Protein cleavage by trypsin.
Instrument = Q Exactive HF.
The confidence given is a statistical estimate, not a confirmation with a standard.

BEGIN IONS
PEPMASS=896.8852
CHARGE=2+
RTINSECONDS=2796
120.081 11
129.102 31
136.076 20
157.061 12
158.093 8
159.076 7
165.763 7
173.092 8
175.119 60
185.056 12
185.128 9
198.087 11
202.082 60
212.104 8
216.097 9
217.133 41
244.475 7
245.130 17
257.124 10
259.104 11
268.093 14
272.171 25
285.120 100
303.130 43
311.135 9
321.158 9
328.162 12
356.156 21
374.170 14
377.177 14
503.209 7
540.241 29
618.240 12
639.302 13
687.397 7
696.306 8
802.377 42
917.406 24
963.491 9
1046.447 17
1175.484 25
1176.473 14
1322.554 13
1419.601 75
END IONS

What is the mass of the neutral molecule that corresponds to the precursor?
1791.756 Da, i.e. (m/z − 1.00728) × 2.

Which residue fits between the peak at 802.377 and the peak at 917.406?
That is a gap of 115.029, so it matches aspartate (D) (residue mass 115.027).

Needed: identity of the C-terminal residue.
Arginine, R.

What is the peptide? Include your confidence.
SNTAPFEEDYVYSDR, 99%

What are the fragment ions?
175.119 y1; 377.177 y3; 540.241 y4; 639.302 y5; 802.377 y6; 917.406 y7; 1046.447 y8; 1175.484 y9; 1322.554 y10; 1419.601 y11; 202.082 b2; 303.130 b3; 374.170 b4; 158.093 y1-NH3; 185.056 b2-NH3; 285.120 b3-H2O; 356.156 b4-H2O; 173.092 TA internal; 198.087 NT-H2O internal; 216.097 NT internal; 217.133 PF-CO internal; 245.130 PF internal; 618.240 PFEED internal; 120.081 F immonium; 136.076 Y immonium

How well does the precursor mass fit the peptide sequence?
The m/z should be 896.8867 in theory, so the error is -1.6 ppm.

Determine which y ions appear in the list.
y1, y3, y4, y5, y6, y7, y8, y9, y10 and y11.

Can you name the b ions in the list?
b2, b3 and b4.